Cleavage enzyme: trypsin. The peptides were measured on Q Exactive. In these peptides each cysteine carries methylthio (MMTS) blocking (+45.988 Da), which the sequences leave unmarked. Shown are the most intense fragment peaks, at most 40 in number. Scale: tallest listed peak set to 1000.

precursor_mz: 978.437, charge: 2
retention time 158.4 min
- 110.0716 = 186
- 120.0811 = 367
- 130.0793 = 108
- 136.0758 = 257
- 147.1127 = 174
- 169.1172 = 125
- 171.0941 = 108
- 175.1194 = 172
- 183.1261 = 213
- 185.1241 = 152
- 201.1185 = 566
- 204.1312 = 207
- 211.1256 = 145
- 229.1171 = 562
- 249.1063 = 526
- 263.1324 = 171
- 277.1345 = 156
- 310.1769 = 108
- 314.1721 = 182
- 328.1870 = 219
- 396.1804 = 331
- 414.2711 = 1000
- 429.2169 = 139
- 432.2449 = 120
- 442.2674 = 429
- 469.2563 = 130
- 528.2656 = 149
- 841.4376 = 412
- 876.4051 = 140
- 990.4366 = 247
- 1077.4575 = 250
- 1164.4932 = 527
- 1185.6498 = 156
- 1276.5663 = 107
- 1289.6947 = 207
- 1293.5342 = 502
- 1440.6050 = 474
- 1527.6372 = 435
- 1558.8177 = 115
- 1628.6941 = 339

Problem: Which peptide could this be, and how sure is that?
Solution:
1) EVVTSFESSCPQFFFR (0.99)

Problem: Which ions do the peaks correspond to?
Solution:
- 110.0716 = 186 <?>
- 120.0811 = 367 <immonium F>
- 130.0793 = 108 <?>
- 136.0758 = 257 <?>
- 147.1127 = 174 <?>
- 169.1172 = 125 <?>
- 171.0941 = 108 <?>
- 175.1194 = 172 <y1>
- 183.1261 = 213 <?>
- 185.1241 = 152 <?>
- 201.1185 = 566 <?>
- 204.1312 = 207 <?>
- 211.1256 = 145 <?>
- 229.1171 = 562 <b2>
- 249.1063 = 526 <?>
- 263.1324 = 171 <?>
- 277.1345 = 156 <?>
- 310.1769 = 108 <b3-H2O>
- 314.1721 = 182 <?>
- 328.1870 = 219 <b3>
- 396.1804 = 331 <?>
- 414.2711 = 1000 <?>
- 429.2169 = 139 <?>
- 432.2449 = 120 <?>
- 442.2674 = 429 <?>
- 469.2563 = 130 <y3>
- 528.2656 = 149 <?>
- 841.4376 = 412 <y6>
- 876.4051 = 140 <?>
- 990.4366 = 247 <y7>
- 1077.4575 = 250 <y8>
- 1164.4932 = 527 <y9>
- 1185.6498 = 156 <?>
- 1276.5663 = 107 <?>
- 1289.6947 = 207 <?>
- 1293.5342 = 502 <y10>
- 1440.6050 = 474 <y11>
- 1527.6372 = 435 <y12>
- 1558.8177 = 115 <?>
- 1628.6941 = 339 <y13>

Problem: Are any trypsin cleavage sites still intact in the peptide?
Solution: Zero.

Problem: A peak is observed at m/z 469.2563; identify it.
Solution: Peak at m/z 469.2563, assigned y3: the last 3 residues (FFR), charge 1+.